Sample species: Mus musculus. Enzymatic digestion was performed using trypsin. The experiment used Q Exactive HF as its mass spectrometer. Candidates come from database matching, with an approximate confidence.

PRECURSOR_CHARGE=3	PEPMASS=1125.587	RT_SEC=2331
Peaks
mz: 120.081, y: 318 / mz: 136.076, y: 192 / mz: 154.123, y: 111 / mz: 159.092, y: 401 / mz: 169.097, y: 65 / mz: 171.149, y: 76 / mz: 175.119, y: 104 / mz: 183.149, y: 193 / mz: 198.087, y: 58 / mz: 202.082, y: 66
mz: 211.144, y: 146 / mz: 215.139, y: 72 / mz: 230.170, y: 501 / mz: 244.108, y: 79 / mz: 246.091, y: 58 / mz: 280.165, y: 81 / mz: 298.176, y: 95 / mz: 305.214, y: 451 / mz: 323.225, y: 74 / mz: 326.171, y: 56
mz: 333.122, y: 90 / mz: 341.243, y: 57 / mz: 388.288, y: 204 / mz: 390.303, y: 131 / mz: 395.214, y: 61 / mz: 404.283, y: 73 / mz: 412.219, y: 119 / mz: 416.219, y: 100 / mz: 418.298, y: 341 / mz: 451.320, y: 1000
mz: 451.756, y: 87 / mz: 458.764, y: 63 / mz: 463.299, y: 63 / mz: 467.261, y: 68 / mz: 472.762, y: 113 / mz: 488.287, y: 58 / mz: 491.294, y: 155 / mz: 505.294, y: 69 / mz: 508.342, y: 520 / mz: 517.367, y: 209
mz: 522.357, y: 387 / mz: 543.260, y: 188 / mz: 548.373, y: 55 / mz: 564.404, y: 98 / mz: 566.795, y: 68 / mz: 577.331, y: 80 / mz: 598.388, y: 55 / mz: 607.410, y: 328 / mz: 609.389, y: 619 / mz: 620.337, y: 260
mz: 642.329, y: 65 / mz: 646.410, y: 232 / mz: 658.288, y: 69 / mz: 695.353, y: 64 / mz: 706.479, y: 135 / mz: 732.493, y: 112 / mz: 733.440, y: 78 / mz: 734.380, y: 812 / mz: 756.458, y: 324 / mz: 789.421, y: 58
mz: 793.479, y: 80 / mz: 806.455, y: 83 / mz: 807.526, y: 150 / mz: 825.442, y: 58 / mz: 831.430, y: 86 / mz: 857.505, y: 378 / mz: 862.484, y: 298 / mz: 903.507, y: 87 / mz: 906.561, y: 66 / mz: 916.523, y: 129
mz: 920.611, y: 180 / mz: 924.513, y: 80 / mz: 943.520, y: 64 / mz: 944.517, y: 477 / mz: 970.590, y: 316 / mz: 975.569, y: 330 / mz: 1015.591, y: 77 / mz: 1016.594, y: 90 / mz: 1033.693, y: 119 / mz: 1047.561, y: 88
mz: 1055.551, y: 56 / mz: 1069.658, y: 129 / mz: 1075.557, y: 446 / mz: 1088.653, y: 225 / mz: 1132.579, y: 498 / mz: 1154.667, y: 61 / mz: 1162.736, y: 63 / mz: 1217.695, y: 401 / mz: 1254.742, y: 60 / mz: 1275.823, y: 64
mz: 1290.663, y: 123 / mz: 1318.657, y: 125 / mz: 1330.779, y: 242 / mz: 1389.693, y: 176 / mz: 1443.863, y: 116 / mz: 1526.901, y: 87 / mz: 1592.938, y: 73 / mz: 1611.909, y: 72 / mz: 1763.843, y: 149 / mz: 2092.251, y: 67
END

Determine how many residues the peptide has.
Peptide length = 25 residues.

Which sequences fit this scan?
(+304.21)-WENPLMGWASTADPLSNMVLTFSAK(+304.21)
Estimated confidence: firm, 99%

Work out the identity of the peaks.
120.081,imm. F
159.092,imm. W
183.149,int PL-28
202.082,int SN
211.144,int PL
215.139,int LT
244.108,int GW
246.091,int NM
280.165,int PLS-18
298.176,int PLS
305.214,whole tag
326.171,int DPL
333.122,int SNM
412.219,int PLSN
451.320,y1
463.299,a1
491.294,b1
522.357,y2
543.260,int PLSNM
609.389,y3
620.337,b2
642.329,int PLSNMV
734.380,b3
756.458,y4
806.455,y12^2
831.430,b4
857.505,y5
916.523,a5
944.517,b5
970.590,y6
1047.561,a6
1069.658,y7
1075.557,b6
1132.579,b7
1290.663,a8
1318.657,b8
1389.693,b9
1611.909,y12
1763.843,b13

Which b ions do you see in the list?
b1, b2, b3, b4, b5, b6, b7, b8, b9 and b13.

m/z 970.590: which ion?
The peak at m/z 970.590 is y6: the last 6 residues (LTFSAK), charge 1+.

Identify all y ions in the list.
y1, y2, y3, y4, y5, y6, y7 and y12.

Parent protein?
NADH dehydrogenase [ubiquinone] iron-sulfur protein 4, mitochondrial (Ndufs4, Q9CXZ1), residues 107 to 131.